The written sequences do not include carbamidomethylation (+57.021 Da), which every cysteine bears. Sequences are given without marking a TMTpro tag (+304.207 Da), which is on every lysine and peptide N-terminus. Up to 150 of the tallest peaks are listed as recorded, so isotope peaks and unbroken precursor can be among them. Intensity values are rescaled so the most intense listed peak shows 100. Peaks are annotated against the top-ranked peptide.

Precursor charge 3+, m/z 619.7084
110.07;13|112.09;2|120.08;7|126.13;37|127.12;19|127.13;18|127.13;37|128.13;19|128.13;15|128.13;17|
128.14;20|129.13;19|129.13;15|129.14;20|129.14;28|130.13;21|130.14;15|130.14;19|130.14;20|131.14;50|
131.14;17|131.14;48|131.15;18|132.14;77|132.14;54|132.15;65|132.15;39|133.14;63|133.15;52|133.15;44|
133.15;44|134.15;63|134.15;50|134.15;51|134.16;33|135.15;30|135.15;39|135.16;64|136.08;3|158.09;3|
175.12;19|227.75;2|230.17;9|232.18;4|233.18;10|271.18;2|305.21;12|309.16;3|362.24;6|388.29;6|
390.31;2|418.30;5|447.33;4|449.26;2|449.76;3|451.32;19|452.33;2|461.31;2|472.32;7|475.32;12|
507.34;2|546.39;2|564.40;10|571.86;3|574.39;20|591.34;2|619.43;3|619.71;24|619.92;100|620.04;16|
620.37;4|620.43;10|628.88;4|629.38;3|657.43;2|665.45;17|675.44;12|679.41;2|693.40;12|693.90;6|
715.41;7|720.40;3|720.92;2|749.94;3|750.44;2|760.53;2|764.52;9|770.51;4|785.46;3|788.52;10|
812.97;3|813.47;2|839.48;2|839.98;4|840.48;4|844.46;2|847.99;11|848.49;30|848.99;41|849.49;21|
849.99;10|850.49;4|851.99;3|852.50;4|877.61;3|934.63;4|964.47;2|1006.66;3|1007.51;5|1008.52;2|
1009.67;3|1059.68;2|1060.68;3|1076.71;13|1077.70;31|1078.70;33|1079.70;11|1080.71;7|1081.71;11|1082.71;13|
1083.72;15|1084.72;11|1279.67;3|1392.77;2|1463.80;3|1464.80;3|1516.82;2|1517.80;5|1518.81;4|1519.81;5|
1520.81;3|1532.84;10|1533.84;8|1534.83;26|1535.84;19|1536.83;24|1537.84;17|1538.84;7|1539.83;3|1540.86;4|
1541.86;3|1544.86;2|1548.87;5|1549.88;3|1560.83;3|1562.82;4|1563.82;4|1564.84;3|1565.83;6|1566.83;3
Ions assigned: 175.12 [y1] | 472.32 [y4] | 715.41 [y6] | 844.46 [y7] | 1007.51 [y8] | 720.40 [y9²⁺] | 418.30 [b1] | 507.34 [b3²⁺] | 571.86 [b4²⁺] | 628.88 [b5²⁺] | 693.40 [b6²⁺] | 749.94 [b7²⁺] | 785.46 [b8²⁺] | 158.09 [y1-NH3] | 271.18 [y2-NH3] | 390.31 [a1] | 619.71 [precursor³⁺] | 112.09 [immonium R-NH3] | 136.08 [immonium Y] | 305.21 [whole tag] | 126.13 [reporter] | 127.12 [reporter] | 127.13 [reporter] | 127.13 [reporter] | 128.13 [reporter] | 128.13 [reporter] | 128.13 [reporter] | 128.14 [reporter] | 129.13 [reporter] | 129.13 [reporter] | 129.14 [reporter] | 129.14 [reporter] | 130.13 [reporter] | 130.14 [reporter] | 130.14 [reporter] | 130.14 [reporter] | 131.14 [reporter] | 131.14 [reporter] | 131.14 [reporter] | 131.15 [reporter] | 132.14 [reporter] | 132.14 [reporter] | 132.15 [reporter] | 132.15 [reporter] | 133.14 [reporter] | 133.15 [reporter] | 133.15 [reporter] | 133.15 [reporter] | 134.15 [reporter] | 134.15 [reporter] | 134.15 [reporter] | 134.16 [reporter] | 135.15 [reporter] | 135.15 [reporter] | 135.16 [reporter] | 620.04 [precursor³⁺ 13C] | 620.37 [precursor³⁺ 13C2] | 629.38 [b5²⁺ 13C] | 693.90 [b6²⁺ 13C] | 750.44 [b7²⁺ 13C] | 1008.52 [y8 13C]
Assignment: LKYENELALR, probability 0.90
Calculated monoisotopic mass: 1856.1017 Da; Mass error: +0.9 ppm; Matched intensity: 64%; Neutral mass: 1856.103 Da; Residues the ladder does not order: none

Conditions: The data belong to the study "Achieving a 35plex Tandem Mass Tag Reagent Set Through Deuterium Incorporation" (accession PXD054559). Source organism: Homo sapiens. Sample conditions: material: cells. The peptides come from proteins digested with trypsin. Fragmentation technique: HCD.